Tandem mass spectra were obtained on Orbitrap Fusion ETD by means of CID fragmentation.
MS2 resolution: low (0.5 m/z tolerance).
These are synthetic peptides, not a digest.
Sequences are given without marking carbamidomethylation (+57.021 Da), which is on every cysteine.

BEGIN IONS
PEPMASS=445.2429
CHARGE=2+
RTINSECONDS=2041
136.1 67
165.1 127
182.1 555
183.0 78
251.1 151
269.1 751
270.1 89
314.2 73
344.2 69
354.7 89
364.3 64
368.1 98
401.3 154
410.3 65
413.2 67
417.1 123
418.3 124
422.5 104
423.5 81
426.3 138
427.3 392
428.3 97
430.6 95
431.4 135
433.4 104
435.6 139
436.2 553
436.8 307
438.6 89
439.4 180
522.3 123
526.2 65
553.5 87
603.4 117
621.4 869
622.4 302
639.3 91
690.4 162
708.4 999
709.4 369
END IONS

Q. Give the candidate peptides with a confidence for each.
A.
- LHLGTVSY [confident]

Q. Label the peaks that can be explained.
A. imm Y = 136.1; y1-NH3 = 165.1; y1 = 182.1; b2 = 251.1; y2 = 269.1; b7++ = 354.7; b3 = 364.3; y3 = 368.1; prec-H2O++ = 436.2; b5 = 522.3; y5 = 526.2; b6-H2O = 603.4; b6 = 621.4; b6 M+1 = 622.4; y6 = 639.3; b7-H2O = 690.4; b7 = 708.4; b7 M+1 = 709.4